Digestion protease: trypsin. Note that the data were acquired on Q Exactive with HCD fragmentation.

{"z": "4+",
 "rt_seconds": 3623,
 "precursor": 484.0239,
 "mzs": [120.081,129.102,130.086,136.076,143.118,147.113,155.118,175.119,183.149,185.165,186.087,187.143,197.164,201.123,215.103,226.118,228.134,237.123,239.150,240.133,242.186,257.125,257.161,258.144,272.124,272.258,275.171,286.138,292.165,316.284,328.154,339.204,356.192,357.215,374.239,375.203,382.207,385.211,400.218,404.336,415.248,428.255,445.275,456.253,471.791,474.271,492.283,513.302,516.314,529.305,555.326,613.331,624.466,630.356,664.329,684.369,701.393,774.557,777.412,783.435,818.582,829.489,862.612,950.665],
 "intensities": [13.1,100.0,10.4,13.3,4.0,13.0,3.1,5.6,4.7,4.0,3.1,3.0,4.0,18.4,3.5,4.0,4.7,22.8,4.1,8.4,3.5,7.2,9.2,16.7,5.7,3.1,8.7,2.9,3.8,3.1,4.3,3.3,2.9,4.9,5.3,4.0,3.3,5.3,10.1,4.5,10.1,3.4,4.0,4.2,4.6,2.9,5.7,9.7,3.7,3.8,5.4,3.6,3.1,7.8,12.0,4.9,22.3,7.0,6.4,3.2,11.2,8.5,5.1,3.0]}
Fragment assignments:
129.102	y1-H2O
130.086	y1-NH3
136.076	imm Y
147.113	y1
237.123	a2
257.125	ANA internal
257.161	y2-H2O
258.144	y2-NH3
272.124	VGD internal
275.171	y2
286.138	GDI internal
356.192	NAAV internal
357.215	y3-NH3
374.239	y3
375.203	b3-H2O
385.211	VGDI internal
400.218	KVGD internal
415.248	y8++
445.275	y4
471.791	y9++
474.271	b4-H2O
492.283	b4
516.314	y5
529.305	y10++
613.331	y6-NH3
630.356	y6
664.329	b6
684.369	y7-NH3
701.393	y7
777.412	b7
829.489	y8
Call: TYKVGDIVDIKANAAVQK
Est. probability: 99%
Elemental formula: C86H145N23O27 | Error: -0.8 ppm | Intensity explained: 67%